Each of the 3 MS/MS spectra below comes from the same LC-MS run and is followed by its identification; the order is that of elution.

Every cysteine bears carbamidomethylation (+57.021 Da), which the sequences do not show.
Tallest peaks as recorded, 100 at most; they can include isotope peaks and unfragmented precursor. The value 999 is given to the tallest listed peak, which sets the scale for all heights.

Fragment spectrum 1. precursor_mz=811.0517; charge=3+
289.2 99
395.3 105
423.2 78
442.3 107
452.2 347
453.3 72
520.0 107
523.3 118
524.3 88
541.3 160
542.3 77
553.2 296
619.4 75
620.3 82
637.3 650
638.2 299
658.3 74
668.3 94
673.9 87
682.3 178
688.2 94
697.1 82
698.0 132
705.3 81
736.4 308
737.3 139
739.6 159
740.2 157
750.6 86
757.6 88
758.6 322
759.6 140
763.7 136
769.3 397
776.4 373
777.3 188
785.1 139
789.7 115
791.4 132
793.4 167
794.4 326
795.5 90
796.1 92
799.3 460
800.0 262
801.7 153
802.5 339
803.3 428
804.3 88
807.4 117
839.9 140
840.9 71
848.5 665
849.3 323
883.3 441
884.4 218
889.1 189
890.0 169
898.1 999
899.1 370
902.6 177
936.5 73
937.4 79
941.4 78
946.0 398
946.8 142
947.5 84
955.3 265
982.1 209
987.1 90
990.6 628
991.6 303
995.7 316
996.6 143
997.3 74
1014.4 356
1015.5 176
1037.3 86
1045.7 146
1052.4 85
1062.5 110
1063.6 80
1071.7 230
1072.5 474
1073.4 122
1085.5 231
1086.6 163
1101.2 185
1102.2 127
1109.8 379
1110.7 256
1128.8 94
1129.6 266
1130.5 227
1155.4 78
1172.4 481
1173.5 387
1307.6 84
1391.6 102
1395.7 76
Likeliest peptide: NVEVVSYDTKGDSTEAVNAYNR
Confidence: 99%
Elemental formula: C102H159N29O40; Calculated monoisotopic mass: 2430.1299 Da; Explained intensity: 35%; Backbone bonds with an ion: 15 of 21; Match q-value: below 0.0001
Fragment matches: 289.2 = y2+ | 452.2 = y3+ | 523.3 = y4+ | 637.3 = y5+ | 736.4 = y6+ | 807.4 = y7+ | 936.5 = y8+ | 763.7 = y14++ | 902.6 = y16++ | 946.0 = y17++ | 995.7 = y18++ | 1109.8 = y20++ | 442.3 = b4+ | 541.3 = b5+ | 791.4 = b7+ | 1307.6 = b12+ | 698.0 = b13++ | 848.5 = b16++ | 898.1 = b17++ | 955.3 = b18++ | 990.6 = b19++ | 619.4 = y5-H2O+ | 889.1 = b17-H2O++ | 620.3 = y11++ or y5-NH3+ | 453.3 = y3+ isotope | 542.3 = b5+ isotope | 638.2 = y5+ isotope | 737.3 = y6+ isotope

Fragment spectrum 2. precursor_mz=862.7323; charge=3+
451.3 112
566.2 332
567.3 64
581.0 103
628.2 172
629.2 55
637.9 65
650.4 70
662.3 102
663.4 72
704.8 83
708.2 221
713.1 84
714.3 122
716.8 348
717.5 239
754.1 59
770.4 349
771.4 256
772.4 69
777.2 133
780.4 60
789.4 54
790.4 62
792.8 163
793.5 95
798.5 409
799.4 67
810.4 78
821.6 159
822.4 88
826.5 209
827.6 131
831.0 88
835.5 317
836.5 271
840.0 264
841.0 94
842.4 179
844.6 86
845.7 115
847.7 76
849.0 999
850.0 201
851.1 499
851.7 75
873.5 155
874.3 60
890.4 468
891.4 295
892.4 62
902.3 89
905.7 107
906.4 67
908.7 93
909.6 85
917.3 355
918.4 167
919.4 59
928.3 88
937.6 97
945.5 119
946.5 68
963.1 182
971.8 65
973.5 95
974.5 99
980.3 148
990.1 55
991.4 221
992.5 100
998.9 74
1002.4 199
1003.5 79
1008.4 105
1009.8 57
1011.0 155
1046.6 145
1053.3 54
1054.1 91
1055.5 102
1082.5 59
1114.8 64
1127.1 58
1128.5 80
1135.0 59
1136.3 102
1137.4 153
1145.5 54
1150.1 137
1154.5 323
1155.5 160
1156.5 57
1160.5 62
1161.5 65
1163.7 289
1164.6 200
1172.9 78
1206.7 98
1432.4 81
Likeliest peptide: IEAYNADITYGTNNEFGFDYLR
Confidence: 99%
Elemental formula: C117H164N28O39; Calculated monoisotopic mass: 2585.1710 Da; Explained intensity: 47%; Backbone bonds with an ion: 15 of 21; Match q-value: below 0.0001
Fragment matches: 451.3 = y3+ | 566.2 = y4+ | 770.4 = y6+ | 917.3 = y7+ | 1160.5 = y9+ | 637.9 = y10++ | 716.8 = y12++ | 798.5 = y13++ | 849.0 = y14++ | 905.7 = y15++ | 963.1 = y16++ | 1055.5 = y18++ | 662.3 = b6+ | 890.4 = b8+ | 991.4 = b9+ | 1154.5 = b10+ | 835.5 = b15++ | 937.6 = b17++ | 1011.0 = b18++ | 1150.1 = b20++ | 1206.7 = b21++ | 789.4 = y13-H2O++ | 973.5 = b9-H2O+ | 704.8 = b13-H2O++ | 826.5 = b15-H2O++ | 1046.6 = y8+ or y18-H2O++ | 1137.4 = y19++ or b10-NH3+ | 567.3 = y4+ isotope | 891.4 = b8+ isotope | 918.4 = y7+ isotope | 992.5 = b9+ isotope | 1155.5 = b10+ isotope

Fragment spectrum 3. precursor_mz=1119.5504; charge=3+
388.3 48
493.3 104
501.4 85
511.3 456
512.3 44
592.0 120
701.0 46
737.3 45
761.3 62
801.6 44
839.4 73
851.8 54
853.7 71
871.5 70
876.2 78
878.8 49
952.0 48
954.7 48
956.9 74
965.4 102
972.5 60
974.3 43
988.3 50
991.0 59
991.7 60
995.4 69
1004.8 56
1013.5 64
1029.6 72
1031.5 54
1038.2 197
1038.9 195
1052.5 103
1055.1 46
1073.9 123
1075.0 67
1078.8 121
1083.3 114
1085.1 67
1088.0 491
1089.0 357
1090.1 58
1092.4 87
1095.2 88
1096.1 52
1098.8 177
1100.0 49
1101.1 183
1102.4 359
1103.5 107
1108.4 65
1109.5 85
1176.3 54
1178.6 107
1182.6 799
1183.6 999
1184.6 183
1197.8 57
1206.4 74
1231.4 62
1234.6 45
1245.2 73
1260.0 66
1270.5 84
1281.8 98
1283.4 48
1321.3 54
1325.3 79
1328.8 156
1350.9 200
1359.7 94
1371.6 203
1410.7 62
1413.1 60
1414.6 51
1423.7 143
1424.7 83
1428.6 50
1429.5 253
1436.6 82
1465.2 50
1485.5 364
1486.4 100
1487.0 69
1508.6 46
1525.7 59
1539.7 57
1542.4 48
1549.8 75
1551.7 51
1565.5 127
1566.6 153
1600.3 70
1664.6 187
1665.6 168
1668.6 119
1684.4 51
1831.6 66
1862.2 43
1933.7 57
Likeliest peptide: SPGGLVPETAEDEQEEYDEVPLTAVEAILQK
Confidence: 99%
Elemental formula: C146H230N34O56; Calculated monoisotopic mass: 3355.6195 Da; Explained intensity: 38%; Backbone bonds with an ion: 15 of 30; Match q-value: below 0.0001
Fragment matches: 388.3 = y3+ | 501.4 = y4+ | 871.5 = y8+ | 972.5 = y9+ | 1182.6 = y11+ | 592.0 = y11++ | 1281.8 = y12+ | 1525.7 = y14+ | 1038.2 = y18++ | 1102.4 = y19++ | 1260.0 = y22++ | 1423.7 = y25++ | 511.3 = b6+ | 737.3 = b8+ | 1539.7 = b15+ | 1668.6 = b16+ | 1831.6 = b17+ | 1038.9 = b19++ | 1088.0 = b20++ | 1328.8 = b25++ | 1428.6 = b27++ | 1485.5 = b28++ | 493.3 = b6-H2O+ | 761.3 = b15-H2O++ | 1234.6 = b23-H2O++ | 1270.5 = b24-H2O++ or b24-NH3++ | 512.3 = b6+ isotope

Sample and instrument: Derived from Eubacterium limosum. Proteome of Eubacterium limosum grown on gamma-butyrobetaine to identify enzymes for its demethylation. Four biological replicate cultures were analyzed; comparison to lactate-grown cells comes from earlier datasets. Sample details: strain: ATCC 8486; genome: CP019962.1; material: cells; treatment: gamma-butyrobetaine as growth substrate; dose: 50 mM; medium: defined anaerobic low salt medium. Proteolytic enzyme: trypsin. Instrument for these spectra: Orbitrap Fusion. Low-resolution MS/MS; allow 0.5 m/z on fragment masses.